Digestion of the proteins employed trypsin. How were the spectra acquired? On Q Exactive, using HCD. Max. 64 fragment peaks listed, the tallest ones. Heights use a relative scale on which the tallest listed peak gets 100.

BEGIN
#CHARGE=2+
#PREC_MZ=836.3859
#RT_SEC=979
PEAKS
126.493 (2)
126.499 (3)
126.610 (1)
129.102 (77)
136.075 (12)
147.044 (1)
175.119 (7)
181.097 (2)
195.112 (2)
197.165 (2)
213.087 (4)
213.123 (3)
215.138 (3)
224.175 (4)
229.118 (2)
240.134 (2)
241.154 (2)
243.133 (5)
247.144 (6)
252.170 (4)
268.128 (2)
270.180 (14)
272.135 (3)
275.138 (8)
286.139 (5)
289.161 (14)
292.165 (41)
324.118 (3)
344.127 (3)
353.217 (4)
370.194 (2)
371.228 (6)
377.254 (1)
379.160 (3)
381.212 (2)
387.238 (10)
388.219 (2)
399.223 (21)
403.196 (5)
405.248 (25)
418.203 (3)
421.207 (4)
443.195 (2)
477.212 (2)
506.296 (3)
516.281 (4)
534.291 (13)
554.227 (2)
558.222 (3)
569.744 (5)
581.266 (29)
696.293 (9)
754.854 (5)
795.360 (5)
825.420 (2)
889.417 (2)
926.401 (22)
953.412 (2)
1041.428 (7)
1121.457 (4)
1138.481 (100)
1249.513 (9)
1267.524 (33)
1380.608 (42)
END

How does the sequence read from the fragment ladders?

Precursor (2+) at m/z 836.3859: neutral mass 1670.757 Da.

The y series is read from the C-terminus and starts from water plus a proton (19.018):
y1 175.119: +156.101 = R
y2 289.161: +114.042 = N
y3 418.203: +129.042 = E
y4 581.266: +163.063 = Y
y5 696.293: +115.027 = D
y6 795.360: +99.067 = V
y7 926.401: +131.041 = M
y8 1041.428: +115.027 = D
y9 1138.481: +97.053 = P
y10 1267.524: +129.043 = E
y11 1380.608: +113.084 = L/I
MH+ minus the last y ion: 291.16 = a gap (could be K + Y, in either order)

Stepping through the b ions from the N-terminus, beginning from a proton (1.007):
b2 292.165: +291.158 = a gap (could be K + Y, in either order)
b3 405.248: +113.083 = L/I
b4 534.291: +129.043 = E

The steps fix {291.158}LEPDMVDYENR, where a mass stands for residues that they leave open. Leu and Ile weigh the same, so both are written L.

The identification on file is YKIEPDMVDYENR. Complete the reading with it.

Gap 291.158 -> YK (291.158)
Peptide mass: 1670.761 Da (calculated).

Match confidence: confident, 99%
Peak labels: 136.075: Imm-Y, 175.119: y1+, 213.087: PD internal, 215.138: IE-CO internal, 243.133: IE internal, 272.135: y2-NH3+, 275.138: b2-NH3+, 289.161: y2+, 292.165: b2+, 344.127: PDM internal, 353.217: KIE-H2O internal, 371.228: KIE internal, 377.254: a3+, 387.238: b3-H2O+, 388.219: b3-NH3+, 405.248: b3+, 418.203: y3+, 443.195: PDMV internal, 506.296: a4+, 516.281: b4-H2O+, 534.291: b4+, 558.222: PDMVD internal, 569.744: y9++, 581.266: y4+, 696.293: y5+, 754.854: y12++, 795.360: y6+, 926.401: y7+, 1041.428: y8+, 1121.457: y9-NH3+, 1138.481: y9+, 1249.513: y10-H2O+, 1267.524: y10+, 1380.608: y11+